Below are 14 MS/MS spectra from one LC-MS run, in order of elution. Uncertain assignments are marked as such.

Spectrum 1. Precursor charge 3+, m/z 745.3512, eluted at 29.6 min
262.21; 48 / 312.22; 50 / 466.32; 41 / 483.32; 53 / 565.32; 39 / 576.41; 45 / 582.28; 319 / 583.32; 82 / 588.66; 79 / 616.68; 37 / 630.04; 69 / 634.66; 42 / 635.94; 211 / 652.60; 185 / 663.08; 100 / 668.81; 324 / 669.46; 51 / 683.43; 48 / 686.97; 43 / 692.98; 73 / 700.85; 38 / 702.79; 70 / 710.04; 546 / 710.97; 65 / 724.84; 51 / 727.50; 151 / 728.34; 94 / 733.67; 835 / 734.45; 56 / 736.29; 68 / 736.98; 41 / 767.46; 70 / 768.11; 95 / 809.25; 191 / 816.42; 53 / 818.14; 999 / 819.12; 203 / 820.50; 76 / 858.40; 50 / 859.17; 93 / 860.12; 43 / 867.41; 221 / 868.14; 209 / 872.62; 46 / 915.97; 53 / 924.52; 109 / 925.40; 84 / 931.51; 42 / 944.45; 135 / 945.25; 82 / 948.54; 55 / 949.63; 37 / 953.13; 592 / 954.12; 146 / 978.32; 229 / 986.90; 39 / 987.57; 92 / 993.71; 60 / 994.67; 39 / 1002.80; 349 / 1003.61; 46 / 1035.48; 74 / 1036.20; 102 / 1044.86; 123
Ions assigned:
  262.21 y2 +DK
  576.41 y5 +GKE
  948.54 y8 +ENE
  652.60 y11++ +KNL
  710.04 y12++ +N(deam)
  767.46 y13++ +D
  818.14 y14++ +T
  867.41 y15++ +V
  924.52 y16++ +N
  953.13 y17++ +G
  635.94 y17+++
  1002.80 y18++ +V
  668.81 y18+++
  816.42 b8
  1044.86 b19++
  312.22 b3-H2O
  483.32 b5-H2O
  582.28 b6-H2O
  683.43 b7-H2O
  949.63 y8 isotope
Peptide call: ETVGNVTDN(deam)KNLENEGKEDK [45%]; ETVGNVTDNKN(deam)LENEGKEDK [30%]; ETVGNVTDNKNLEN(deam)EGKEDK [20%]

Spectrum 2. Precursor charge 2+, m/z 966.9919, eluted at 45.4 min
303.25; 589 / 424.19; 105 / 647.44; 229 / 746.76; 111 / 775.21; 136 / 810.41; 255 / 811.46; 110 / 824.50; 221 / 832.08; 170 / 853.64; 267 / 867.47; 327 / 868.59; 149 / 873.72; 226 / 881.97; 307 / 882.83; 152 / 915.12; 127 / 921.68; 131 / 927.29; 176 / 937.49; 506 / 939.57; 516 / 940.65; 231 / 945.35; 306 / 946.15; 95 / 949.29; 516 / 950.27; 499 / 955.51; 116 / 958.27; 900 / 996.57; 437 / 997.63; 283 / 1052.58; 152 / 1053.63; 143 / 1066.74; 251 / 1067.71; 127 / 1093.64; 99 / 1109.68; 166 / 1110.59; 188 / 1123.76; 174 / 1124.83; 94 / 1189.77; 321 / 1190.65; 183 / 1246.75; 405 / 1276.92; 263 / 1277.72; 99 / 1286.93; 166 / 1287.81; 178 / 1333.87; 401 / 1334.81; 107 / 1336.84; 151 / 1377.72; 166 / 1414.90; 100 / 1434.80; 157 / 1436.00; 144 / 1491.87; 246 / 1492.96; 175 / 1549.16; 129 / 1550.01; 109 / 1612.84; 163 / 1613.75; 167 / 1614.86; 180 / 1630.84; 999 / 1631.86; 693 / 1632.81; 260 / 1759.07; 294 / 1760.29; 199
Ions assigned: none made
Peptide call: not identified

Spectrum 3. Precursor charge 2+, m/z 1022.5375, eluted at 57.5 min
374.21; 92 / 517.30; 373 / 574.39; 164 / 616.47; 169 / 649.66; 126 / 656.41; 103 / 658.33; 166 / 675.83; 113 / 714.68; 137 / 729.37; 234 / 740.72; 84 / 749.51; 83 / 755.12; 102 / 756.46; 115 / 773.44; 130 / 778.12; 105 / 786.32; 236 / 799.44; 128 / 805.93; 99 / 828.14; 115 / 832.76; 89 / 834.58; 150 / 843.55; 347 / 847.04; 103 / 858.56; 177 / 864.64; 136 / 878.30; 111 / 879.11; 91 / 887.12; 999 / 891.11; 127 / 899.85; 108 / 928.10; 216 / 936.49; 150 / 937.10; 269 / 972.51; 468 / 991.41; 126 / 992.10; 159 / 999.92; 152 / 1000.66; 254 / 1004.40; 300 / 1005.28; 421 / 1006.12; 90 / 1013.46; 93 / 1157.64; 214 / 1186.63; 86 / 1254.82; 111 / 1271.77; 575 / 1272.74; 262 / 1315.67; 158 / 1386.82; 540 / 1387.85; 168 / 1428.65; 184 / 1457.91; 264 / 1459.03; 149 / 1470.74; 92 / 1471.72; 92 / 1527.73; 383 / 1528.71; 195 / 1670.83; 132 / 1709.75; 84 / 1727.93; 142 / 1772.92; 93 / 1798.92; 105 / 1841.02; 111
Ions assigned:
  517.30 y5
  616.47 y6 +V
  858.56 y8 +EL
  972.51 y9 +N
  1157.64 y10 +K(cam)
  1271.77 y11 +N
  1386.82 y12 +D
  1457.91 y13 +A
  786.32 y14++ +N
  843.55 y15++ +N
  1772.92 y16 +S
  887.12 y16++
  936.49 y17++ +V
  658.33 b7
  773.44 b8 +D
  1186.63 b11 +NK(cam)N
  1315.67 b12 +E
  1428.65 b13 +L
  1527.73 b14 +V
  1727.93 b16 +SL
  864.64 b16++
  1798.92 b17 +A
  834.58 y15-H2O++
  1709.75 b16-H2O
  729.37 y7 or y13++
  1013.46 prec-H2O++
  1272.74 y11 isotope
  1387.85 y12 isotope
  1459.03 y13 isotope
  1528.71 b14 isotope
Peptide call: TAVSNNADNK(cam)NELVSLAVK [85%]
Intensity explained: 61%

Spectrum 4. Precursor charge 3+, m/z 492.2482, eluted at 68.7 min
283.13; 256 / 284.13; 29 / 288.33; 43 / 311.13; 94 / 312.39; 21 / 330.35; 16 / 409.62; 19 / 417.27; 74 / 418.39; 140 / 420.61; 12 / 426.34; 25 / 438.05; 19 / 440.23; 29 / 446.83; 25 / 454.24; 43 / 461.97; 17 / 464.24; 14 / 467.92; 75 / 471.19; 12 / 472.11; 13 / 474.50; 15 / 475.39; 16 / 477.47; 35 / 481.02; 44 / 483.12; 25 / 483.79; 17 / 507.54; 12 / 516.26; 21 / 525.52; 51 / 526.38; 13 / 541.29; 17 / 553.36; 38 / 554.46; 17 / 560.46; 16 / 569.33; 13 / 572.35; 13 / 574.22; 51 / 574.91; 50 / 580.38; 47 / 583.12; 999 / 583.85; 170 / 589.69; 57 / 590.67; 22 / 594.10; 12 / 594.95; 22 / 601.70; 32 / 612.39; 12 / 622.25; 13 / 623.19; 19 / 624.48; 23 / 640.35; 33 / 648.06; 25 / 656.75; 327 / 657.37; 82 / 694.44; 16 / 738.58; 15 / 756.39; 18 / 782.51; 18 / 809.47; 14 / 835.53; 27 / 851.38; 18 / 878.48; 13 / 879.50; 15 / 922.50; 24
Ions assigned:
  454.24 y4
  553.36 y5 +V
  624.48 y6 +A
  835.53 y8 +PN
  418.39 y8++
  467.92 y9++ +V
  525.52 y10++ +D
  583.12 y11++ +N(deam)
  656.75 y12++ +F
  311.13 b2 +YF
  640.35 b5 +N(deam)DV
  922.50 b8 +PNA
  417.27 b7-H2O++
  283.13 a2
  554.46 y5 isotope
Peptide call: YFN(deam)DVPNAVAHVK [98%]
Intensity explained: 63%

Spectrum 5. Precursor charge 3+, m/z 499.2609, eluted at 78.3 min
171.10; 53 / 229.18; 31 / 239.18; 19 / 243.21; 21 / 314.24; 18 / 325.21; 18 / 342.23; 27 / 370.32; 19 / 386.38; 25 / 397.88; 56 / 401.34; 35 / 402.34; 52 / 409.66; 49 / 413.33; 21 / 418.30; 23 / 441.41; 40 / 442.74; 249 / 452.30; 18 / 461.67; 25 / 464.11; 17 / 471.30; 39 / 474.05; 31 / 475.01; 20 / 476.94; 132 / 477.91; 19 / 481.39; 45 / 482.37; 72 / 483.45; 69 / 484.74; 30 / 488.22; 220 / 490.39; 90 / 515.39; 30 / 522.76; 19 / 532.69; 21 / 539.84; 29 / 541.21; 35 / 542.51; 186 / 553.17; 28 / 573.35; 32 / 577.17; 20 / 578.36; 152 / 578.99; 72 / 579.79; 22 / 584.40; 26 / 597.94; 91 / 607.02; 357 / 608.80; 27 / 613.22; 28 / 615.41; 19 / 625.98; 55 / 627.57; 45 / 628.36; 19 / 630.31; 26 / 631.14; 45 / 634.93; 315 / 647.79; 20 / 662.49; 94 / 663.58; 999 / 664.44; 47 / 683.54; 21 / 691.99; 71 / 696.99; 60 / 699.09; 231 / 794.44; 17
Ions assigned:
  584.40 y4
  794.44 y6 +PL
  397.88 y6++
  441.41 y7++ +S
  476.94 y8++ +A
  542.51 y9++ +M
  607.02 y10++ +E
  663.58 y11++ +I
  442.74 y11+++
  699.09 y12++ +A
  413.33 b4
  578.36 b11++
  597.94 y10-H2O++
Peptide call: VAIEMASPLGWH(cam)K [65%]

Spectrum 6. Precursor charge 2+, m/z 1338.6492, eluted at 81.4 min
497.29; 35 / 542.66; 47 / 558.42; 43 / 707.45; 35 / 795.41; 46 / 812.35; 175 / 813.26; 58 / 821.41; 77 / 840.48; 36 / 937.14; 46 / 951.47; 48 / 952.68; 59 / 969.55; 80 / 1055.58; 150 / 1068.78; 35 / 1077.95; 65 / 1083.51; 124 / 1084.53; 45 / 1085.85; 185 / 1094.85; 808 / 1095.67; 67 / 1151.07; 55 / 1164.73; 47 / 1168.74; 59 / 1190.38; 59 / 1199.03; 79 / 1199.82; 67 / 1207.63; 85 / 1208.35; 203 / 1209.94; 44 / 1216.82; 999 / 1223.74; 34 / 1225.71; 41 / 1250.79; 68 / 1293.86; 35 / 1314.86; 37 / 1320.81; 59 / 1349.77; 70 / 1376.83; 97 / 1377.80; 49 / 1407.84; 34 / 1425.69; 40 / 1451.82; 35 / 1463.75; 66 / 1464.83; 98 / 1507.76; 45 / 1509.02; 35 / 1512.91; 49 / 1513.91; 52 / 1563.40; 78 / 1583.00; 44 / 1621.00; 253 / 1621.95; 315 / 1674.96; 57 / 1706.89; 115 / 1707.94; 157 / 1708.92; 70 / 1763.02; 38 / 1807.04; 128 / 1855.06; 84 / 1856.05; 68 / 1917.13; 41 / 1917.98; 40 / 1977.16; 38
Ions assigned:
  821.41 y7
  1055.58 y9 +SF
  1168.74 y10 +I
  1225.71 y11 +G
  1425.69 y13 +VT
  1512.91 y14 +S
  1706.89 y16 +GH
  969.55 b9
  1250.79 b12 +GHS
  1349.77 b13 +V
  1507.76 b15 +TG
  1621.00 b16 +I
  1707.94 b17 +S
  1855.06 b18 +F
  1085.85 b21++ +SNN
  1407.84 y13-H2O
  952.68 b9-NH3
  1513.91 y14 isotope
  1621.95 b16 isotope
  1708.92 b17 isotope
  1856.05 b18 isotope
Peptide call: IMPNTNAQVGHSVTGISFSNNFDPK as its M+1 isotope [90%]
Intensity explained: 32%

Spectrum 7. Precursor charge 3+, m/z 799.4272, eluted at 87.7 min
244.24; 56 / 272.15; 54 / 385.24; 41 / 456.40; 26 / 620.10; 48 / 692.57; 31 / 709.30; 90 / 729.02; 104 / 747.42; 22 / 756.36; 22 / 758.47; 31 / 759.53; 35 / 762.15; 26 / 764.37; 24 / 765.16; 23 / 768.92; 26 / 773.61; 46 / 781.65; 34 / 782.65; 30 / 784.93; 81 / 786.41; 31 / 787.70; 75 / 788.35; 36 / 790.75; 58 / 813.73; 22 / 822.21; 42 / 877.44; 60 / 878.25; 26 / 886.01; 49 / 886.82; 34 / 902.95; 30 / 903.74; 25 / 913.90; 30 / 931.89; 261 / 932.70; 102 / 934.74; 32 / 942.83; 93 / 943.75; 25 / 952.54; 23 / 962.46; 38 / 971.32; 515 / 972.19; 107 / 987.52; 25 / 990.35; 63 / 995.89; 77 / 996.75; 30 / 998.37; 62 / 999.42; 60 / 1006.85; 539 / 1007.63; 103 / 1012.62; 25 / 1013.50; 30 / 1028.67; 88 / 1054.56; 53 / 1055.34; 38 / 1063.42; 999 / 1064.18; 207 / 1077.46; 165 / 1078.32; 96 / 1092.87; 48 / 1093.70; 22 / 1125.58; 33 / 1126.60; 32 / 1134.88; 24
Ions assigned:
  886.01 y14++
  942.83 y15++ +L
  971.32 y16++ +G
  1006.85 y17++ +A
  1063.42 y18++ +L
  709.30 y18+++
  272.15 b2 +(cam)-TL
  456.40 b4 +LA
  1125.58 b19++
  244.24 a2
Peptide call: (cam)-TLLAGLQQNHTLDFQEQVRK [65%]

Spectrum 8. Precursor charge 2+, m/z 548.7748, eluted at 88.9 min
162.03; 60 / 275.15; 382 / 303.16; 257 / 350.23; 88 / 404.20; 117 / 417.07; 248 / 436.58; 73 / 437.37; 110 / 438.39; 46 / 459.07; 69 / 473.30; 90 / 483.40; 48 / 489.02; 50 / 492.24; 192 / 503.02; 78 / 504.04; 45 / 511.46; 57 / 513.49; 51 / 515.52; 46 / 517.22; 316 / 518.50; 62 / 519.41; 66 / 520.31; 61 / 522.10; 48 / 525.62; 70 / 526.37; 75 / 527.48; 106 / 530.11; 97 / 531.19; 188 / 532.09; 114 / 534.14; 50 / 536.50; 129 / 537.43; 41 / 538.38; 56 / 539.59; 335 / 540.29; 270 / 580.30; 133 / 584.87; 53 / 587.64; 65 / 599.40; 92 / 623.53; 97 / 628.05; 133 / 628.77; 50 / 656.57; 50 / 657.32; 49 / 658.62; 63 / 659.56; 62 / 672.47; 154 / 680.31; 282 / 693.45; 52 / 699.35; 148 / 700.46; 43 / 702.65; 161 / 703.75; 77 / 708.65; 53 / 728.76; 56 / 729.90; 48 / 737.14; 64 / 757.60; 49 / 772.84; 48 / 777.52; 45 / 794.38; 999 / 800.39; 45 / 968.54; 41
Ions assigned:
  404.20 y3 +NDR
  517.22 y4 +I
  680.31 y5 +Y
  794.38 y6 +N
  303.16 b2 +(+26)-IY
  417.07 b3 +N
  580.30 b4 +Y
  693.45 b5 +I
  275.15 a2
  539.59 prec-H2O++
Peptide call: (+26)-IYNYINDR [75%]

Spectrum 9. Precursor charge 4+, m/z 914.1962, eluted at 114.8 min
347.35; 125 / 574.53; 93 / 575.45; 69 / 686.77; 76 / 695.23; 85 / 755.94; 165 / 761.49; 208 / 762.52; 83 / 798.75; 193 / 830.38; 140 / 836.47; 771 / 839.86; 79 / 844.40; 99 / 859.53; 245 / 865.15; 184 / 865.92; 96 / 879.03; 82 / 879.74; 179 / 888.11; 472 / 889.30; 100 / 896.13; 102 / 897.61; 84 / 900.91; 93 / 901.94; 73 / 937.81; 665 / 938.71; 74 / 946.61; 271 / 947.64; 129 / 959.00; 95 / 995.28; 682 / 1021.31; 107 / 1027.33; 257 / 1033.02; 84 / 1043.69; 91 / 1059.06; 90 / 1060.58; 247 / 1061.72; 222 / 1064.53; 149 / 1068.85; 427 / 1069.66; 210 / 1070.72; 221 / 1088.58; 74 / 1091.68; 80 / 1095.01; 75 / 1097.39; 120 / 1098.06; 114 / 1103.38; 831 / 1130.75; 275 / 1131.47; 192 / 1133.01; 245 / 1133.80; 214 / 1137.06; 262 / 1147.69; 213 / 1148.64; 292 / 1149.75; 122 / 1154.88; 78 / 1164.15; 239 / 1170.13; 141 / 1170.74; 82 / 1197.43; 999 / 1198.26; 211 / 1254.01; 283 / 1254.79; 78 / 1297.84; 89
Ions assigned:
  347.35 y3 +TVK
  761.49 y6 +WEV
  946.61 y8 +GQ
  1060.58 y9 +N
  1147.69 y10 +S
  574.53 y10++
  695.23 y12++ +QL
  888.11 b16++
  937.81 b17++ +V
  995.28 b18++ +D
  1068.85 b19++ +F
  1197.43 b21++ +EQ
  1297.84 b23++ +LS
  1103.38 b29+++
  762.52 y6 isotope
  947.64 y8 isotope
Peptide call: SIEAHPN(deam)ATVQFNHEVVDFEQLSNGQWEVTVK [50%]; SIEAHPNATVQ(deam)FNHEVVDFEQLSNGQWEVTVK [15%]; SIEAHPNATVQFNHEVVDFEQLSNGQWEVTVK as its M+1 isotope [10%]; SIEAHPNATVQFNHEVVDFEQLSN(deam)GQWEVTVK [5%]

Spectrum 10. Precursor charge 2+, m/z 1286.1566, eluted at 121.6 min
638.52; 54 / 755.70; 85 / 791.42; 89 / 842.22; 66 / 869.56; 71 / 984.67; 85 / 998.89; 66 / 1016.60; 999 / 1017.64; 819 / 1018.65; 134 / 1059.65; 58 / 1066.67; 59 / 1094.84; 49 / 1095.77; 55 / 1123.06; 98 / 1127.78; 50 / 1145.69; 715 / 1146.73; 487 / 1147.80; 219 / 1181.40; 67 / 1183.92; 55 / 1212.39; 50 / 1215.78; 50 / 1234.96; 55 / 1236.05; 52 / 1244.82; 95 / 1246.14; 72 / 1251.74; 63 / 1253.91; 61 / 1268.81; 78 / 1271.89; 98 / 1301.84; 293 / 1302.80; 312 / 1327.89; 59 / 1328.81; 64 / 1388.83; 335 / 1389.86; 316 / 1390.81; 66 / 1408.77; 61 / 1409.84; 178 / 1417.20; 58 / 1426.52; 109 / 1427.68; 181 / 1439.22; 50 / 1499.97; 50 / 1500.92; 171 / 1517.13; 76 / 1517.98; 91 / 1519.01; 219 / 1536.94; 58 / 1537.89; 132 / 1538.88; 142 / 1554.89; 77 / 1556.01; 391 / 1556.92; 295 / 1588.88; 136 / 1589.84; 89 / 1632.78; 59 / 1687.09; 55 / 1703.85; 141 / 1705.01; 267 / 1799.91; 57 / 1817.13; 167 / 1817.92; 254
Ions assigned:
  791.42 y6
  1016.60 y8 +PQ
  1145.69 y9 +E
  1244.82 y10 +V
  1301.84 y11 +G
  1388.83 y12 +S
  1517.98 y13 +Q(deam)
  1588.88 y14 +A
  1703.85 y15 +D
  1817.13 y16 +L
  1123.06 y21++
  755.70 b8
  1183.92 b12
  1327.89 b14 +SG
  1556.01 b16 +VE
  1127.78 y9-H2O
  1499.97 y13-H2O
  1500.92 y13-NH3
  1799.91 y16-NH3
  638.52 b7-H2O
  1253.91 b13-NH3
  1408.77 b15-H2O
  1409.84 b15-NH3
  1537.89 b16-H2O
  1538.88 b16-NH3
  1017.64 y8 isotope
  1146.73 y9 isotope
  1389.86 y12 isotope
  1556.92 b16 isotope
  1589.84 y14 isotope
Peptide call: VLDGAVTVLDAQ(deam)SGVEPQTETVWR [85%]
Intensity explained: 67%

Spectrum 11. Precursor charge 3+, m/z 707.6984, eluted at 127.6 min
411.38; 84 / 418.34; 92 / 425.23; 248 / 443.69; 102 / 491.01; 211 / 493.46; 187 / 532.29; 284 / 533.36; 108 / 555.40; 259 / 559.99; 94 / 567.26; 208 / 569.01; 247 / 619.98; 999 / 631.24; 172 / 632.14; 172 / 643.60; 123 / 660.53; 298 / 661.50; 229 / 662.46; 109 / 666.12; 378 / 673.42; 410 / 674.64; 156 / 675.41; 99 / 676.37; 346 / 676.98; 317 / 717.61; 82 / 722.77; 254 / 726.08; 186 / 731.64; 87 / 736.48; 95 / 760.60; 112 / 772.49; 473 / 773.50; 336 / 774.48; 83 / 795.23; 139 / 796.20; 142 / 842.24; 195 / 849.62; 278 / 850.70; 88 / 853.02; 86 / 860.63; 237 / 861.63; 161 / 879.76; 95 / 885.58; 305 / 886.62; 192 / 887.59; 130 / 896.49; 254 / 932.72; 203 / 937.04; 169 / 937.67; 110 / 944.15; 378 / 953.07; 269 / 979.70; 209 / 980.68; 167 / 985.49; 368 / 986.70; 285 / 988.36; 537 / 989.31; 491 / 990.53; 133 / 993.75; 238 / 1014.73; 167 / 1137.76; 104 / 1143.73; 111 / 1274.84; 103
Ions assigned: none made
Peptide call: not identified

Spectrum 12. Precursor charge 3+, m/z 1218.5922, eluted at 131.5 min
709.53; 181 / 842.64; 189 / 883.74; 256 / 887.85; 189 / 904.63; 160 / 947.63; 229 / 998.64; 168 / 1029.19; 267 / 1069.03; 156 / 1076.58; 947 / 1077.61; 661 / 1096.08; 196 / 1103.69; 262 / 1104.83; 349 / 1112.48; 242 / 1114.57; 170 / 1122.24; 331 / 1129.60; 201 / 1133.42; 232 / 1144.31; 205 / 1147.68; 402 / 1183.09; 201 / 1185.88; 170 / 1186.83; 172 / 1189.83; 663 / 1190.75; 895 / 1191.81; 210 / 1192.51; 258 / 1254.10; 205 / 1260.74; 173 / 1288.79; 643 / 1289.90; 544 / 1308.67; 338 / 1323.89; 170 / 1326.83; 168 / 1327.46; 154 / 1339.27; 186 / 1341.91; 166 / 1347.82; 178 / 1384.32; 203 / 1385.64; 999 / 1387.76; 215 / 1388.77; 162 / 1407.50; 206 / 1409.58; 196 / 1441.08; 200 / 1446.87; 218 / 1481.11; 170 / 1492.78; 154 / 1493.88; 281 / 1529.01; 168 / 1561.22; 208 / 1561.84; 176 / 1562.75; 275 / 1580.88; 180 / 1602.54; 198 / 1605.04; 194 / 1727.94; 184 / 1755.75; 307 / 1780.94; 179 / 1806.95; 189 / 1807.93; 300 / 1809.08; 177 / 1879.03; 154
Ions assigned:
  1147.68 y10
  1260.74 y11 +L
  1879.03 y16
  1122.24 y19++ +HEV
  1189.83 y31+++
  1069.03 b19++
  1133.42 b20++ +E
  1605.04 b28++
  1129.60 y10-H2O
  1308.67 y22-H2O++
  1288.79 b23-H2O++
Peptide call: SIEAHPNATVQFN(deam)HEVVDFEQLSNGQWEVTVK [20%]; SIEAHPN(deam)ATVQFNHEVVDFEQLSNGQWEVTVK [20%]; SIEAHPNATVQFNHEVVDFEQLSNGQWEVTVK as its M+1 isotope [15%]; SIEAHPNATVQ(deam)FNHEVVDFEQLSNGQWEVTVK [5%]

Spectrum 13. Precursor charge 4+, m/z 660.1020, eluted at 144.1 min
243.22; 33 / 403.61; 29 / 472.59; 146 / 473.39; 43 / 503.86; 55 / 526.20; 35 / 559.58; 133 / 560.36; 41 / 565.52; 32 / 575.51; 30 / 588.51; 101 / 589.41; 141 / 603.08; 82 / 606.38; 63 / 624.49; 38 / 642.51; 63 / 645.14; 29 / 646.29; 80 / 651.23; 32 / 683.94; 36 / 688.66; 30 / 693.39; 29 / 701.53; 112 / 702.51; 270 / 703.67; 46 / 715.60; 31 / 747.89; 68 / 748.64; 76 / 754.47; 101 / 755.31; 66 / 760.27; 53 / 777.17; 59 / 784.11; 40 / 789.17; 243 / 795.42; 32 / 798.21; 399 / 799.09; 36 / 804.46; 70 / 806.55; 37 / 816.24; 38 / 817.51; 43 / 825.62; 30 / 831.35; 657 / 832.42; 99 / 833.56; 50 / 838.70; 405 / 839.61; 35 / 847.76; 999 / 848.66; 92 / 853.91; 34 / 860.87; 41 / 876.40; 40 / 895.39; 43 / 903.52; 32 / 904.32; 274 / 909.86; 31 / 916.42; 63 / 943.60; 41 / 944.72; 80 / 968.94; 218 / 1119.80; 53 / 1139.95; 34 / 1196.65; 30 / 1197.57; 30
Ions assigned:
  589.41 y5
  702.51 y6 +L
  944.72 y8 +LE
  693.39 b6
  806.55 b7 +I
  1119.80 b10 +EAI
  624.49 b11++ +K
  754.47 b13++ +EM
  798.21 b14++ +S
  847.76 b15++ +V
  904.32 b16++ +L
  603.08 b16+++
  968.94 b17++ +E
  646.29 b17+++
  1196.65 b21++
  789.17 b14-H2O++
  838.70 b15-H2O++
  831.35 y7 or b22+++
  703.67 y6 isotope
Peptide call: ANHEQIIEAIKEMSVLELN(deam)DLVK [85%]
Intensity explained: 64%

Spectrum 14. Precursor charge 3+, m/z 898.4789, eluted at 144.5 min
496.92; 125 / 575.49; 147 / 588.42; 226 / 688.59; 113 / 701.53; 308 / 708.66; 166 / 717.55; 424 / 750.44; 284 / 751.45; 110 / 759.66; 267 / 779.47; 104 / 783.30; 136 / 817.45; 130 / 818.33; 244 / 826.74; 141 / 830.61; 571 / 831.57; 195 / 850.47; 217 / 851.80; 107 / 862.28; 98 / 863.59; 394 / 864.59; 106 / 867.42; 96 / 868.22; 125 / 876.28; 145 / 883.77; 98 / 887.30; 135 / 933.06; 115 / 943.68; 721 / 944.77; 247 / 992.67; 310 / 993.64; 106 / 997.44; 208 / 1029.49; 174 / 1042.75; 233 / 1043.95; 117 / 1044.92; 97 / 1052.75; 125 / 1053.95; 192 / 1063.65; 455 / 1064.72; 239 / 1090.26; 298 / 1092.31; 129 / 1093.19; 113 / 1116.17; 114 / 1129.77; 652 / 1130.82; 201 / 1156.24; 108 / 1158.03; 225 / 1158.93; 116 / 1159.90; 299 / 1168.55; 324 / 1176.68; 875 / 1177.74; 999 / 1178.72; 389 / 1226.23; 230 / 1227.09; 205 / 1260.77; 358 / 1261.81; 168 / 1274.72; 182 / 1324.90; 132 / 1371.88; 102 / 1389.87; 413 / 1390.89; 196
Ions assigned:
  588.42 y5
  701.53 y6 +L
  830.61 y7 +E
  943.68 y8 +L
  1042.75 y9 +V
  1129.77 y10 +S
  1260.77 y11 +M
  1389.87 y12 +E
  759.66 y13++ +K
  851.80 y15++ +AI
  1029.49 y18++ +IIE
  1158.03 y20++ +EQ
  750.44 b6
  863.59 b7 +I
  992.67 b8 +E
  496.92 b8++
  1063.65 b9 +A
  1176.68 b10 +I
  717.55 b12++ +KE
  783.30 b13++ +M
  826.74 b14++ +S
  876.28 b15++ +V
  997.44 b17++ +LE
  1053.95 b18++ +L
  1168.55 b20++ +ND
  1371.88 y12-H2O
  708.66 b12-H2O++
  751.45 b6 isotope
  831.57 y7 isotope
  864.59 b7 isotope
  944.77 y8 isotope
  993.64 b8 isotope
  1064.72 b9 isotope
  1130.82 y10 isotope
  1261.81 y11 isotope
  1390.89 y12 isotope
Peptide call: ANH(cam)EQIIEAIKEMSVLELNDLVK [30%]; (cam)-ANHEQIIEAIKEMSVLELNDLVK [25%]

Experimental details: The sample was sourced from Staphylococcus aureus subsp. aureus str. Newman. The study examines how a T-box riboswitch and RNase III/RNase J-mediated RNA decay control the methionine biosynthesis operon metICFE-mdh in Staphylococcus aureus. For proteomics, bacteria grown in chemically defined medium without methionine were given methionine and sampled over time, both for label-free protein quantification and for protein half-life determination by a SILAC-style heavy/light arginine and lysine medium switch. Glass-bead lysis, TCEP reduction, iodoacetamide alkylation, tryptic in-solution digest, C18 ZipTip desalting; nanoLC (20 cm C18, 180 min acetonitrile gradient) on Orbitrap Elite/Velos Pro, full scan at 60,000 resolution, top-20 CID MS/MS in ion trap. The sample: strain: Newman; material: cells; medium: chemically defined medium without methionine; treatment: methionine addition after methionine deprivation; dose: 10 mM methionine; time: 240 min after methionine addition; method: Orbitrap Elite, label-free. The enzyme used for digestion was trypsin. MS/MS fragmentation: CID. Expect fragment mass errors of up to 0.5 m/z.